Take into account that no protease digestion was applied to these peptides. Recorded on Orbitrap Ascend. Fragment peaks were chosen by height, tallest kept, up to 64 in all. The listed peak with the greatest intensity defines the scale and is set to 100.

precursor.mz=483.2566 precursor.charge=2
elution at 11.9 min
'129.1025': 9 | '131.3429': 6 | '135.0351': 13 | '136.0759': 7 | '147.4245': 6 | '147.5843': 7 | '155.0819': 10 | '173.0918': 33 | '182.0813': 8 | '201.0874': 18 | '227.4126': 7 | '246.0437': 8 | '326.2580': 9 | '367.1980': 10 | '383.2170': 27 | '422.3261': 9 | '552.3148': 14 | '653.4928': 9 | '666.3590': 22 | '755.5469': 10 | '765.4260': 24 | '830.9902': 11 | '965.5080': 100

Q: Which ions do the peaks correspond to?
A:
y1	182.0813
y3	367.1980
y5	552.3148
y6	666.3590
y7	765.4260
y7++	383.2170
b2	201.0874
a2	173.0918
precursor	965.5080
Imm-Y	136.0759

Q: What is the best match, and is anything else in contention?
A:
  AEVNGKKGY (99%)

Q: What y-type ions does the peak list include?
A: y1, y3, y5, y6 and y7.

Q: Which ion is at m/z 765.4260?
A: m/z 765.4260: y7, the last 7 residues (VNGKKGY), charge 1+.

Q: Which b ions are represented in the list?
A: b2.